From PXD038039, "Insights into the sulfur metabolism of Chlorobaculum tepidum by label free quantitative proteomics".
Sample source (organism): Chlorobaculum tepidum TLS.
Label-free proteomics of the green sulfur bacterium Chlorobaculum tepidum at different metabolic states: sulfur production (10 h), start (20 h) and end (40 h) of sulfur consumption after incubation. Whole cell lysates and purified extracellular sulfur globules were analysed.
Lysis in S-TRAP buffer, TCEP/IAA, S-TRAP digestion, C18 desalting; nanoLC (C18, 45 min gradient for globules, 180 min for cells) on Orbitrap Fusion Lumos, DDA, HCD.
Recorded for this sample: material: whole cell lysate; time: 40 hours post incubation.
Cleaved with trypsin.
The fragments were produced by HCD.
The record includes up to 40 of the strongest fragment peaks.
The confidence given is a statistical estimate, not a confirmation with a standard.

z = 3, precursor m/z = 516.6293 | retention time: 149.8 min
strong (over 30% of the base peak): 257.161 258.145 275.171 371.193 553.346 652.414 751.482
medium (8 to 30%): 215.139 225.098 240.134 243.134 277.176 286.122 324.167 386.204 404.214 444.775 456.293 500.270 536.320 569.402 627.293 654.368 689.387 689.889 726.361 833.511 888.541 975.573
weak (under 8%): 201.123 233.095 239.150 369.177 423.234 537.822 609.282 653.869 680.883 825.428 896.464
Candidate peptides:
#1 GLATMVSHVVPPLAR	very strong
Precursor mass error: +0.5 ppm | Bonds covered: 9 of 14 | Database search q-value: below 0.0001 | Source protein: magnesium chelatase (bchH-3, H2VFJ9) | Location: 624-638 | Taxon: Chlorobaculum tepidum | Neutral mass: 1546.866 Da | Order not shown by the fragments: G1-L2, T4-M5, P12-R15
Fragment ions: y5 (553.346), y6 (652.414), y7 (751.482), y9 (975.573), y13 2+ M+1 (689.889), y13 2+ (689.387), y8 (888.541), y8 2+ (444.775), y4 (456.293), SH internal (225.098), VSH internal (324.167), y5-NH3 (536.320), y12 2+ M+1 (654.368), y5 2+ (277.176), y12 2+ (653.869), b9 (896.464), y10 2+ (537.822), TM internal (233.095), VSHV internal (423.234)